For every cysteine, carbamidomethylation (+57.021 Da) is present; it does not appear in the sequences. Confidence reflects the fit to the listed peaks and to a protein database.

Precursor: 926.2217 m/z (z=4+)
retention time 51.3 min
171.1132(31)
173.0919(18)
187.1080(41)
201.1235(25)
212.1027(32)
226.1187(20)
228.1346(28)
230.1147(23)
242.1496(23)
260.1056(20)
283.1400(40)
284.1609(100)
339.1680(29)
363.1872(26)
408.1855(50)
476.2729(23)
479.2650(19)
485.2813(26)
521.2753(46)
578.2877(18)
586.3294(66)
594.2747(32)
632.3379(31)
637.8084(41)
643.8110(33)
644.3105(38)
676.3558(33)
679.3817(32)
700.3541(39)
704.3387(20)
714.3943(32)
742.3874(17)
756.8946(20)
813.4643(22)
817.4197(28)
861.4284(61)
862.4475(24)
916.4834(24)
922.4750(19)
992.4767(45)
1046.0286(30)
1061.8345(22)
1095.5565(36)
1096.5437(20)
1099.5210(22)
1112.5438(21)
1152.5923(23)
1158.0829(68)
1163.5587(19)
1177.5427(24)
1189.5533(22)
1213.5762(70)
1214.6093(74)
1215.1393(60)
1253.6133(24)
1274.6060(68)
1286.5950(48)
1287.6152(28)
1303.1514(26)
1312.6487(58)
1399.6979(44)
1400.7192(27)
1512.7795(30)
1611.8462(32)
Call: MLNEDELRDAVLLVFANKQDLPNAMNAAEITDK
Probability: 90%
Other candidates: none
PTMs: none; Theoretical neutral mass: 3700.8440 Da; Error: +3.7 ppm; Matched intensity: 38%; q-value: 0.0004
Marked peaks:
171.1132(31) ?
173.0919(18) y3-H2O^2+
187.1080(41) ?
201.1235(25) ?
212.1027(32) ?
226.1187(20) ?
228.1346(28) ?
230.1147(23) ?
242.1496(23) ?
260.1056(20) ?
283.1400(40) internal-PNA
284.1609(100) ?
339.1680(29) ?
363.1872(26) y3
408.1855(50) ?
476.2729(23) y4
479.2650(19) ?
485.2813(26) ?
521.2753(46) ?
578.2877(18) ?
586.3294(66) ?
594.2747(32) b10^2+
632.3379(31) ?
637.8084(41) y12^2+
643.8110(33) b11^2+
644.3105(38) b11^2+ M+1
676.3558(33) y6
679.3817(32) ?
700.3541(39) b12^2+
704.3387(20) ?
714.3943(32) ?
742.3874(17) ?
756.8946(20) b13^2+
813.4643(22) ?
817.4197(28) ?
861.4284(61) y8
862.4475(24) ?
916.4834(24) ?
922.4750(19) ?
992.4767(45) y9
1046.0286(30) y19^2+
1061.8345(22) ?
1095.5565(36) y20^2+
1096.5437(20) ?
1099.5210(22) ?
1112.5438(21) ?
1152.5923(23) ?
1158.0829(68) b20^2+
1163.5587(19) ?
1177.5427(24) y11
1189.5533(22) ?
1213.5762(70) ?
1214.6093(74) ?
1215.1393(60) ?
1253.6133(24) ?
1274.6060(68) y12
1286.5950(48) b11
1287.6152(28) ?
1303.1514(26) ?
1312.6487(58) ?
1399.6979(44) b12
1400.7192(27) ?
1512.7795(30) b13
1611.8462(32) b14

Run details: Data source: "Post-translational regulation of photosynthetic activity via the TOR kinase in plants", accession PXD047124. Sample organism: Nicotiana benthamiana. The sample: material: leaf; treatment: AZD-8055 (TOR inhibitor); dose: 10 µM. Digestion protease: trypsin. Mass spectrometer Q Exactive, fragmentation HCD.